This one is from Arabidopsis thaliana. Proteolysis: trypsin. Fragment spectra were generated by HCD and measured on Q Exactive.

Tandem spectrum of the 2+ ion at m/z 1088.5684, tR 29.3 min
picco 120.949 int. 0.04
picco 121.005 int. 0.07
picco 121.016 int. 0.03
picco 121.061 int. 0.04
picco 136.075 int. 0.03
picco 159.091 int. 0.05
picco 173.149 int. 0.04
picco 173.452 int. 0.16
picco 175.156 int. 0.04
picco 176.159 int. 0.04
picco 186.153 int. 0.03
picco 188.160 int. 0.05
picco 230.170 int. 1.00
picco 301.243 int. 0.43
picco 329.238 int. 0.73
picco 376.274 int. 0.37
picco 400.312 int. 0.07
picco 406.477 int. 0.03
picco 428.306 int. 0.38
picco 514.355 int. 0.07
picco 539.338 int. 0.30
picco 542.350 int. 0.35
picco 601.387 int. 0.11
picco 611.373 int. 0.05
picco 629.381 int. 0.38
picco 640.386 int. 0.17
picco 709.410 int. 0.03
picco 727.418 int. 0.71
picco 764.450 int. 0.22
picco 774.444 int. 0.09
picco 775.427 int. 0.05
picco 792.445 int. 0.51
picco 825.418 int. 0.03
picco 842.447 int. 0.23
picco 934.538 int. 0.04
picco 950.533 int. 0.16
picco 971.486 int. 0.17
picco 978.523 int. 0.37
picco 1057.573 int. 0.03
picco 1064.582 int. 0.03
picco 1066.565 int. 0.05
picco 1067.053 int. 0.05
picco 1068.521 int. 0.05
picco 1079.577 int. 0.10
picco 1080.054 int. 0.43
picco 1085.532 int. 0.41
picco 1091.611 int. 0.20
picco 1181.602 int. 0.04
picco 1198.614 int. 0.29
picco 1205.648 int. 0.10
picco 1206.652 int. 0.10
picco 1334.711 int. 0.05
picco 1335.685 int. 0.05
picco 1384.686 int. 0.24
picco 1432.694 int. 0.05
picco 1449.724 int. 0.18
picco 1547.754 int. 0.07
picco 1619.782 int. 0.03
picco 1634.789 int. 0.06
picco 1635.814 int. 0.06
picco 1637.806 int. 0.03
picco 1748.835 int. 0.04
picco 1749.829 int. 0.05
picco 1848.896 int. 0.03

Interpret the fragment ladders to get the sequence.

A precursor at m/z 1088.5684 with charge 2+ means a neutral mass of 2175.122 Da.

y series, C-terminal residue first, counted from water plus a proton (19.018):
y1 376.274: +357.256 = K(+229.16)
y2 539.338: +163.064 = Y
y3 640.386: +101.048 = T
y4 727.418: +87.032 = S
y5 842.447: +115.029 = D
y6 971.486: +129.039 = E
y7 1085.532: +114.046 = N
y8 1198.614: +113.082 = L/I
y9 1384.686: +186.072 = W
y10 1547.754: +163.068 = Y
y11 1634.789: +87.035 = S
y12 1748.835: +114.046 = N
MH+ minus the last y ion: 427.29 = tentatively V + V, after taking off the terminal +229.16

For the b series, read from the N-terminus and start from a proton (1.007):
b1 329.238: +328.231 = V with the terminal +229.16
b2 428.306: +99.068 = V
b3 542.350: +114.044 = N
b4 629.381: +87.031 = S
b5 792.445: +163.064 = Y
b6 978.523: +186.078 = W
b7 1091.611: +113.088 = L/I
b8 1205.648: +114.037 = N
b10 1449.724: +244.076 = maybe D + E, or M(+15.99) + P; order not shown
b12 1637.806: +188.082 = maybe S + T; order not shown
From the last b ion up to MH+ less water: 520.31 = maybe K(+229.16) + Y; order not shown

The spectrum is assigned to (tmt)-VVNSYWLNEDSTYK(tmt), calculated mass 2175.125 Da. Telling L from I takes more than these masses.

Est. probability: 99%
Interpreted peaks: 230.170 [intact tag], 329.238 [b1], 727.418 [y4], 792.445 [b5], 1080.054 [precursor-NH3++], 301.243 [a1], 1085.532 [y7], 629.381 [b4], 428.306 [b2], 376.274 [y1], 978.523 [b6], 542.350 [b3], 539.338 [y2], 1198.614 [y8], 1384.686 [y9], 842.447 [y5], 764.450 [a5], 1091.611 [b7], 1449.724 [b10], 971.486 [y6], 640.386 [y3], 950.533 [a6], 601.387 [a4], 1206.652 [b8 13C], 1205.648 [b8], 400.312 [a2], 514.355 [a3], 1547.754 [y10], 1634.789 [y11], 1749.829 [y12 13C], 159.091 [immonium W], 1432.694 [b10-NH3], 611.373 [b4-H2O], 1748.835 [y12], 136.075 [immonium Y], 709.410 [y4-H2O], 1637.806 [b12], 1619.782 [b12-H2O], 825.418 [y5-NH3]